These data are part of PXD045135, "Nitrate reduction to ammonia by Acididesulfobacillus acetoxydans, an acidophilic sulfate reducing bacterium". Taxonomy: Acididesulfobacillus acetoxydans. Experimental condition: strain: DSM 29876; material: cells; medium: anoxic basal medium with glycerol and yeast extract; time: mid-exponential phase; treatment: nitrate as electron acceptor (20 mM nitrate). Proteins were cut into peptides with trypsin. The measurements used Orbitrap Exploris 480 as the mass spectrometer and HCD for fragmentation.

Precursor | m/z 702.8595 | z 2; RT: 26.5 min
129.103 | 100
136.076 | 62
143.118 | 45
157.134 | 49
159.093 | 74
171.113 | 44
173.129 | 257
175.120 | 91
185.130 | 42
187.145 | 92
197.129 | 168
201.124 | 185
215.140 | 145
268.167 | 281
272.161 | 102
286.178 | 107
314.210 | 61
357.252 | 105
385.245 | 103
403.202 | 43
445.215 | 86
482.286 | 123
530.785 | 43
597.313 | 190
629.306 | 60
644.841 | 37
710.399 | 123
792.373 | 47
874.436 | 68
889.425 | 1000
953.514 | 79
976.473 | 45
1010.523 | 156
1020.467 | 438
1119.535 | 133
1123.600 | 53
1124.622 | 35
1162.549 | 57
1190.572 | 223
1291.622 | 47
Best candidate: ITAVMPYYGYAR
Posterior probability: 99%
Theoretical neutral mass: 1403.6908 Da
Precursor mass error: +9.7 ppm
Cleavages seen: 8 of 11
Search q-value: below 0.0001
Protein match: Ribose-phosphate pyrophosphokinase (prs, A0A8S0WE65)
Organism: Acididesulfobacillus acetoxydans
Precursor neutral mass: 1403.704 Da
Ions assigned: Y immonium at 136.076, int. AV-CO at 143.118, int. AV at 171.113, y1 at 175.120, a2 at 187.145, b2-H2O at 197.129, b2 at 215.140, b3-H2O at 268.167, int. TAV at 272.161, b3 at 286.178, a4 at 357.252, b4 at 385.245, int. TAVM at 403.202, y7++ at 445.215, y5 at 629.306, y6 at 792.373, y7 at 889.425, y8 at 1020.467, y9 at 1119.535, y10 at 1190.572, y11 at 1291.622